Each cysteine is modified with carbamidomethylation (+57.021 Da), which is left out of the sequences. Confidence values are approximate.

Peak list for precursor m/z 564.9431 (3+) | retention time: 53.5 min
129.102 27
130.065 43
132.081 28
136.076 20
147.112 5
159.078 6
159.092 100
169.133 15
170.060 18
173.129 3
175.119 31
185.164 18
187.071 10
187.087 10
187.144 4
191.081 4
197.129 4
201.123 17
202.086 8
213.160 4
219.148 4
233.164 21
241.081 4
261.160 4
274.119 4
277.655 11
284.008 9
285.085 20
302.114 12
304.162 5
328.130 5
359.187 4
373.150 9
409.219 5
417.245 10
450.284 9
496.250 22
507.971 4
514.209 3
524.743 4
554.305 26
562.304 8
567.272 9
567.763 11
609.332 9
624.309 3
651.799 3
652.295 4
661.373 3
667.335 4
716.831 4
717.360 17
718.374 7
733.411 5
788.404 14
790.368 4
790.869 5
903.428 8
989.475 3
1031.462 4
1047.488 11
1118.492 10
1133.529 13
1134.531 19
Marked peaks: 175.12 (y1), 496.25 (y4), 233.16 (a2), 1118.49 (y9), 609.33 (y5), 790.87 (y13++ 13C), 409.22 (y3), 790.37 (y13++), 1031.46 (y8), 716.83 (y12++), 261.16 (b2)
Assignment: LFGEKSCDFLSSFR
P(correct): 0.99
PTMs: only the fixed ones | Molecular formula: C76H113N19O23S | Bonds covered: 8 of 13 | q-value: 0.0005 | From protein: Serpin B6 (SERPINB6, P35237) | Position in protein: 94-107 | Taxon: Homo sapiens | Observed mass: 1691.807 Da | Residues the ladder does not order: G3-K5, C7-F9, S12-F13
Probable second peptide in the scan: WDAWSGSNAYHIER/3 at m/z 564.59, with 302.11 (b2), 304.16 (y2), 373.15 (b3), 417.25 (y3), 554.31 (y4), 788.40 (y6), 989.48 (y8), 1133.53 (y10)

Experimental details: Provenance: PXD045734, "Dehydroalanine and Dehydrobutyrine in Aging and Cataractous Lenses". organism=Homo sapiens. Digestion protease: trypsin. Instrument: Q Exactive (fragmentation by HCD).